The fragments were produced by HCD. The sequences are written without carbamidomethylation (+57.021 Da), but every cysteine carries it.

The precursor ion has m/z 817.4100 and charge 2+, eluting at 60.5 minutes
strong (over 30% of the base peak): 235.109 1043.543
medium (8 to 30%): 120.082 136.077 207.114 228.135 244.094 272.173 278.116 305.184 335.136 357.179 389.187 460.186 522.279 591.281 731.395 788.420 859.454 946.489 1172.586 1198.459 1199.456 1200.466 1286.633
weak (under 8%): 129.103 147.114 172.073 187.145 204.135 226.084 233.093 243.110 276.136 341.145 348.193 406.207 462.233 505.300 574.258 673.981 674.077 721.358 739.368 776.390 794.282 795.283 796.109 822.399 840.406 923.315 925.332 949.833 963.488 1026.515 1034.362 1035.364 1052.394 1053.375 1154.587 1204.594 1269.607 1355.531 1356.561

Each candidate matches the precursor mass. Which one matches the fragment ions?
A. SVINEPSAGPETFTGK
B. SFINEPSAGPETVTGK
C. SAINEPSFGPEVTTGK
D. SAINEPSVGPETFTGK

Candidate B. Matched b and y ions: 3 for A, 16 for B, 6 for C and 3 for D.

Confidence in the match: very high
Assignments:
- 1043.543: y11
- 235.109: b2
- 207.114: a2
- 788.420: y8
- 1286.633: y13
- 244.094: int. NE
- 522.279: y11^2
- 357.179: int. INE
- 591.281: b5
- 228.135: int. IN
- 305.184: y3
- 120.082: imm. F
- 1172.586: y12
- 859.454: y9
- 731.395: y7
- 946.489: y10
- 348.193: b3
- 462.233: b4
- 226.084: int. NE-18
- 1154.587: y12-18
- 574.258: b5-17
- 1269.607: y13-17
- 147.114: y1
- 129.103: y1-18
- 505.300: y5
- 341.145: int. NEP
- 204.135: y2
- 1026.515: y11-17